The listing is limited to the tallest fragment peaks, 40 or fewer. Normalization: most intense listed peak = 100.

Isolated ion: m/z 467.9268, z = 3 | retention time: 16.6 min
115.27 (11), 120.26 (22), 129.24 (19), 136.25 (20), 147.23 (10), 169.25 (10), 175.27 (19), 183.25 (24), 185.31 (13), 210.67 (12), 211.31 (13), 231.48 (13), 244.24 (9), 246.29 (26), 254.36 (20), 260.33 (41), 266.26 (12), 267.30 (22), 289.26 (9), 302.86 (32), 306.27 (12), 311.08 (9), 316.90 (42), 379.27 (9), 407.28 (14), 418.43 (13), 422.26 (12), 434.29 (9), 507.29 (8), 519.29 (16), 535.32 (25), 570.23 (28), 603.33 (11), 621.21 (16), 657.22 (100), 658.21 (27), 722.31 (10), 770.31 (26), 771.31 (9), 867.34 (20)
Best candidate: KHGVIPLSTYMR
Assignment confidence: very high, 99%
Modifications: none; Theoretical neutral mass: 1400.7598 Da; Backbone bonds with an ion: 6 of 11; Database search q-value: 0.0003; Species: Drosophila melanogaster; Order taken from the database: K1-H2, G3-V4, T9-R12
Identified fragments: 570.23 y4+ | 657.22 y5+ | 770.31 y6+ | 867.34 y7+ | 434.29 y7++ | 266.26 b2+ | 422.26 b4+ | 535.32 b5+ | 316.90 b6++ | 507.29 a5+ | 658.21 y5+ 13C | 771.31 y6+ 13C

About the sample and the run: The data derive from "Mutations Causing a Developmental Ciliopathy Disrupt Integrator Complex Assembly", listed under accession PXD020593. Organisms in this study: Drosophila melanogaster and Homo sapiens. Experimental condition: strain: S2. The protease used was trypsin. Spectra were acquired on Orbitrap Fusion. Fragment tolerance: 0.5 m/z.